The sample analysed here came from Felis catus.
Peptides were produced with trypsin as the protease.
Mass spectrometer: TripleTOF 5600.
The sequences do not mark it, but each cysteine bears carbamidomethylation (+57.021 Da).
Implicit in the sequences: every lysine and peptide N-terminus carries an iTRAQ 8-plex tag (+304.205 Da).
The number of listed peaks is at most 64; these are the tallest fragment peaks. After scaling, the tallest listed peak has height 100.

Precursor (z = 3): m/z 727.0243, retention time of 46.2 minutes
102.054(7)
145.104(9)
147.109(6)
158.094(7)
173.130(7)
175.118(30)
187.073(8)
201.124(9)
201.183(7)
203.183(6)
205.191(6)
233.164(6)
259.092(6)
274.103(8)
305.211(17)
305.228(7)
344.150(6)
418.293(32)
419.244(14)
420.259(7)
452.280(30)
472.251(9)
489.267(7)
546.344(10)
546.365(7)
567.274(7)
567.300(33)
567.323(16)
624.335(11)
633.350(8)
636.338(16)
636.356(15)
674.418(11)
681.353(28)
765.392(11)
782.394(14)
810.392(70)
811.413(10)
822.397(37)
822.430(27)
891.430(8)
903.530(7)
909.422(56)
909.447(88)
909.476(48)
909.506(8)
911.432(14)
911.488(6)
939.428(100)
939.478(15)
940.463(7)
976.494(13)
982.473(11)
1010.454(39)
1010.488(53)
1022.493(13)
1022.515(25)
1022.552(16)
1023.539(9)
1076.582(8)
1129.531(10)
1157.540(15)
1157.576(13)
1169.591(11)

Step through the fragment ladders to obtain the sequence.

Precursor m/z = 727.0243, charge = 3+, neutral mass = 2178.051 Da.

Take water plus a proton (19.018) as the start and read the y series from the C-terminus:
y1 175.118: +156.100 = R
y? 636.338: +461.220 = an unread stretch
y? 765.392: +129.054 = E
y? 822.397: +57.005 = G
y? 909.447: +87.050 = S
y? 1022.515: +113.068 = L/I
y? 1169.591: +147.076 = F
Delta (MH+ - last y): 1009.47 = an unread stretch

b ions, from the N-terminus, starting at a proton (1.007):
b1 452.280: +451.273 = F with the terminal +304.21
b2 567.300: +115.020 = D
b3 624.335: +57.035 = G
b4 681.353: +57.018 = G
b5 810.392: +129.039 = E
b6 939.428: +129.036 = E
b8 1157.540: +218.112 = a gap, perhaps A + F

Given the precursor mass, the b ion at 939.428 and the y ion at 1169.591 break bonds that are 71.05 apart: A

Putting the steps together: FDGGEEAFLSGE[461.220]R. This is not a full sequence. I and L are not distinguished.

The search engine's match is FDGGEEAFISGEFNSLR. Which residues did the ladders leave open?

The gap of 461.220 is FNSL, calculated 461.227.
The whole peptide comes to 2178.054 Da, against 2178.051 measured.

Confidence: 99%
Labelled peaks:
ion	m/z
y1	175.118
y5	636.338
y6	765.392
y7	822.397
y8	909.447
y9	1022.515
y10	1169.591
b1	452.280
b2	567.300
b3	624.335
b4	681.353
b5	810.392
b6	939.428
b7	1010.488
b8	1157.540
y1-NH3	158.094
y4-NH3	472.251
y8-H2O	891.430
a5	782.394
a6	911.432
a7	982.473
internal-IS	201.124
internal-EE	259.092
internal-SGE	274.103
Imm-E	102.054
whole tag	305.211